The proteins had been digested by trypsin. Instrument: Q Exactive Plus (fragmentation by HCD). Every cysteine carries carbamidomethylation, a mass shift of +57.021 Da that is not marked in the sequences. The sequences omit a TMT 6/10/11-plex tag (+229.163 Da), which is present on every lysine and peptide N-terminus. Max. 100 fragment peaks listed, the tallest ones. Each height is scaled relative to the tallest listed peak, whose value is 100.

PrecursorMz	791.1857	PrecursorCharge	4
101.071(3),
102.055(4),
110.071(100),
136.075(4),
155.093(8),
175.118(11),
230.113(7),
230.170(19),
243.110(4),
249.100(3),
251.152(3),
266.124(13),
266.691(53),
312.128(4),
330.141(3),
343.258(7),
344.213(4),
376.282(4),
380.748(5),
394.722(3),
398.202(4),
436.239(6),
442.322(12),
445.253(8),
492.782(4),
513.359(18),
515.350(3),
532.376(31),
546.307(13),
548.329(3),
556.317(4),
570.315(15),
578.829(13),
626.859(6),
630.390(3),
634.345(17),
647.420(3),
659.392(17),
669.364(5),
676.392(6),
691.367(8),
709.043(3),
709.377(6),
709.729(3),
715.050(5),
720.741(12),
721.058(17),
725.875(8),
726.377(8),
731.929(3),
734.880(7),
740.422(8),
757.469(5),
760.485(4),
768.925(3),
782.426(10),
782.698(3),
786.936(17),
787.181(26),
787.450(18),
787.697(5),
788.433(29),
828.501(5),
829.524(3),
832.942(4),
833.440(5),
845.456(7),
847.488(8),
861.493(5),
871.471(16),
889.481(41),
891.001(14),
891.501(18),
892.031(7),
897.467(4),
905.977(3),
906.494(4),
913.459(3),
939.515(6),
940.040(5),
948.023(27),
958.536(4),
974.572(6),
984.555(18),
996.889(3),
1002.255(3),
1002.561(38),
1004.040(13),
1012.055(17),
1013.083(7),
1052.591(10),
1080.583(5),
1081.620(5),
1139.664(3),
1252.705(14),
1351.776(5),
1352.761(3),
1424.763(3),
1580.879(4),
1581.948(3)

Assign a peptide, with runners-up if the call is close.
{"NTTLETLHQNSITQVSIYEIDKR": "99%"}

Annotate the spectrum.
y1 (175.118), y2 (532.376), y2++ (266.691), y4 (760.485), y4++ (380.748), y6 (1052.591), y8 (1252.705), y8++ (626.859), y9 (1351.776), y9++ (676.392), y10++ (740.422), y11 (1580.879), y12++ (847.488), y13++ (891.001), y14++ (948.023), y15++ (1012.055), y16++ (1080.583), y21+++ (906.494), b1 (344.213), b3 (546.307), b4 (659.392), b5 (788.433), b6 (889.481), b7 (1002.561), b8++ (570.315), b9++ (634.345), b10++ (691.367), b11++ (734.880), b14++ (905.977), y2-NH3 (515.350), y14-NH3++ (939.515), b6-H2O (871.471), b7-H2O (984.555), b11-H2O++ (725.875), b12-H2O++ (782.426), b13-H2O++ (832.942), b13-NH3++ (833.440), b14-NH3++ (897.467), a7 (974.572), internal TQ (230.113), internal QN (243.110), internal LH (251.152), internal HQ (266.124), internal QNS-H2O (312.128), internal QNS (330.141), imm. Q (101.071), imm. E (102.055), imm. H (110.071), imm. Y (136.075), whole tag (230.170), b11-H2O++ iso1 (726.377), y13++ iso1 (891.501)

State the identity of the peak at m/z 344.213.
m/z 344.213 is assigned as b1, that is, the first residue (N), charge 1+.